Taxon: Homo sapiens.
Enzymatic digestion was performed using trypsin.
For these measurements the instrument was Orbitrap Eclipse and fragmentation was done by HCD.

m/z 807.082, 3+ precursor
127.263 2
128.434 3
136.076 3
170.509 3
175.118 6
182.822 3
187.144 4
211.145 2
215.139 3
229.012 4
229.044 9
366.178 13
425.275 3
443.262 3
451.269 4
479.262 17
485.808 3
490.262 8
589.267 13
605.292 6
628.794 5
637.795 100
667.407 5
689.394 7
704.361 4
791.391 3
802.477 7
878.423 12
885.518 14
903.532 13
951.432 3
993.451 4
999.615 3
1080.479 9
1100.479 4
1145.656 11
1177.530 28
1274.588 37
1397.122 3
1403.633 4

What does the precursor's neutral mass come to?
Subtract 1.00728 from the m/z and multiply the result by 3: 2418.224 Da.

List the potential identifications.
VEHLPLLTIEPPSDSSVDLSDR [0.99]

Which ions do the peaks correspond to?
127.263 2 unassigned
128.434 3 unassigned
136.076 3 unassigned
170.509 3 unassigned
175.118 6 y1
182.822 3 unassigned
187.144 4 int. LT-CO
211.145 2 int. LP
215.139 3 int. LT
229.012 4 unassigned
229.044 9 unassigned
366.178 13 b3
425.275 3 int. PLLT
443.262 3 b8-H2O^2
451.269 4 a4
479.262 17 b4
485.808 3 unassigned
490.262 8 y4
589.267 13 y11^2
605.292 6 y5
628.794 5 y12-H2O^2
637.795 100 y12^2
667.407 5 int. PLLTIE
689.394 7 b6
704.361 4 y6
791.391 3 y7
802.477 7 b7
878.423 12 y8
885.518 14 b8-H2O
903.532 13 b8
951.432 3 unassigned
993.451 4 y9
999.615 3 unassigned
1080.479 9 y10
1100.479 4 unassigned
1145.656 11 b10
1177.530 28 y11
1274.588 37 y12
1397.122 3 unassigned
1403.633 4 y13